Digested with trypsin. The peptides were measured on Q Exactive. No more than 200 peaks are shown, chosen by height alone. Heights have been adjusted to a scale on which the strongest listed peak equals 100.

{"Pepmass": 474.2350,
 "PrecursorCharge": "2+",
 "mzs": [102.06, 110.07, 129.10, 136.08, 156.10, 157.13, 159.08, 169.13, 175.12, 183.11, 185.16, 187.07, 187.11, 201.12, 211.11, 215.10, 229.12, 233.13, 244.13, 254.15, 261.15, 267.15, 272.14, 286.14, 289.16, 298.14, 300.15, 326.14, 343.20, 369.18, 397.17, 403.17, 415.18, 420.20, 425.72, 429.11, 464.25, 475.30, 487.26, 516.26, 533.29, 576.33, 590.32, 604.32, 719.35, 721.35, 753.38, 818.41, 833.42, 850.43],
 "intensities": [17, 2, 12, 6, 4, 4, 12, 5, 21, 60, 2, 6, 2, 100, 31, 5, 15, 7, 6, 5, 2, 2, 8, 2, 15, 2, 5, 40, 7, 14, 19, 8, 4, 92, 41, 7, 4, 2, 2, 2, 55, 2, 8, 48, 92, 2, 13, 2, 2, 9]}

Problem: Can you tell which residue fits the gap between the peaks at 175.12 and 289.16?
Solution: For a gap of 114.04, the match is asparagine (N), with residue mass 114.04.

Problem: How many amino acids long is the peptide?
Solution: It has 8 residues.

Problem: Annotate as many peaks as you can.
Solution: 175.12: y1 +R; 289.16: y2 +N; 420.20: y3 +M; 533.29: y4 +I; 267.15: y4++; 604.32: y5 +A; 719.35: y6 +D; 818.41: y7 +V; 229.12: b2 +EV; 415.18: b4 +DA; 272.14: y2-NH3; 403.17: y3-NH3; 516.26: y4-NH3; 211.11: b2-H2O; 326.14: b3-H2O; 397.17: b4-H2O; 102.06: a1; 201.12: a2; 159.08: int. DA-CO; 187.07: int. DA; 187.11: int. VD-CO; 215.10: int. VD; 286.14: int. VDA; 300.15: int. DAI

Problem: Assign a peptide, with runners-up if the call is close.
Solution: EVDAIMNR, 0.99

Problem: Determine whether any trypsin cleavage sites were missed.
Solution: None were missed.